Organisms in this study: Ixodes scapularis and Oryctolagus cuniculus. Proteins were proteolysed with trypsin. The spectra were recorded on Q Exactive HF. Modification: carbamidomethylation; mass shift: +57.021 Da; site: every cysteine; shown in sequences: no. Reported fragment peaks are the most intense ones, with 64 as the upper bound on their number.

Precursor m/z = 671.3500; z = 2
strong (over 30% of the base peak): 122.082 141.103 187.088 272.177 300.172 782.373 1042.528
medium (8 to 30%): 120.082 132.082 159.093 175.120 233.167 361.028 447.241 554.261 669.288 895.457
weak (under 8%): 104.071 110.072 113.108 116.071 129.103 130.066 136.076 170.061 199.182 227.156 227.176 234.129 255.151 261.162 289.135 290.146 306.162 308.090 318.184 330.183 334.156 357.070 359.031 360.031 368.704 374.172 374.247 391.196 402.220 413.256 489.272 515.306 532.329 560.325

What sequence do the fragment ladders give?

The precursor ion (m/z 671.3500, charge 2+) has a neutral mass of 1340.685 Da.

The y series is read from the C-terminus and starts from water plus a proton (19.018):
y1 175.120: +156.102 = R
y2 290.146: +115.026 = D
y3 391.196: +101.050 = T
y4 554.261: +163.065 = Y
y5 669.288: +115.027 = D
y6 782.373: +113.085 = L/I
y7 895.457: +113.084 = L/I
y8 1042.528: +147.071 = F
Between the last y ion and the whole peptide (MH+): 299.16 = a mass that would fit L/I + W

The b series is read from the N-terminus and starts from a proton (1.007):
b2 300.172: +299.165 = a mass that would fit L/I + W
b3 447.241: +147.069 = F
b4 560.325: +113.084 = L/I

Result: <299.165>FLLDYTDR, incomplete where a mass is shown. Mass does not tell L from I, so L stands for either.

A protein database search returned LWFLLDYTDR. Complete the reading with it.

299.165 = LW (calculated 299.163)
Peptide mass: 1340.676 Da (calculated).

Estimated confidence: near certain, 99%
Ions assigned: 175.120 [y1]; 290.146 [y2]; 391.196 [y3]; 554.261 [y4]; 669.288 [y5]; 782.373 [y6]; 895.457 [y7]; 1042.528 [y8]; 300.172 [b2]; 447.241 [b3]; 560.325 [b4]; 374.172 [y3-NH3]; 272.177 [a2]; 532.329 [a4]; 199.182 [int(LL-CO)]; 227.176 [int(LL)]; 233.167 [int(FL-CO)]; 261.162 [int(FL)]; 306.162 [int(WF-CO)]; 334.156 [int(WF)]; 374.247 [int(FLL)]; 489.272 [int(FLLD)]; 120.082 [F immonium]; 136.076 [Y immonium]; 159.093 [W immonium]